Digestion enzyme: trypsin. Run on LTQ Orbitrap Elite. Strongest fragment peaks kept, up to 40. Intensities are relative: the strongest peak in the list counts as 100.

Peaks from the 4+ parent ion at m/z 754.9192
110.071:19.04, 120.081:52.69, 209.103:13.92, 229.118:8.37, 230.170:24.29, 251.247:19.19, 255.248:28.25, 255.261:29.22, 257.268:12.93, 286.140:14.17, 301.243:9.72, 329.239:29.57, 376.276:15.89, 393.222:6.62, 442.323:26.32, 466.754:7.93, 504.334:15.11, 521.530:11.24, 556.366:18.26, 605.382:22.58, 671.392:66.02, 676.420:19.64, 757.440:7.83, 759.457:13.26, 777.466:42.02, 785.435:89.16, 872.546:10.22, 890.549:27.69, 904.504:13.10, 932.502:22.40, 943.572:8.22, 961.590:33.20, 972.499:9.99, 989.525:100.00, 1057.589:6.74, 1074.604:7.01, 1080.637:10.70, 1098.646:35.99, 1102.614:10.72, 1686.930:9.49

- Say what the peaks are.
  b7 = 989.525, b5 = 785.435, b4 = 671.392, immonium F = 120.081, y5 = 777.466, y8 = 1098.646, y7 = 961.590, b1 = 329.239, y6 = 890.549, b2 = 442.323, intact tag = 230.170, y3 = 605.382, b6 = 932.502, y4 = 676.420, immonium H = 110.071, b3 = 556.366, y1 = 376.276, y2 = 504.334, internal VEG = 286.140, internal HA = 209.103, y5-H2O = 759.457, a6 = 904.504, b8 = 1102.614, y8-H2O = 1080.637, y6-H2O = 872.546, b7-NH3 = 972.499, a1 = 301.243, y14 = 1686.930, internal VE = 229.118, y7-H2O = 943.572, a5 = 757.440

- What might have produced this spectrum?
  [TMT6plex]-VINDNFGIVEGLMSTVHAITATQK[TMT6plex] 99%

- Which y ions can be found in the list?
  y1, y2, y3, y4, y5, y6, y7, y8 and y14.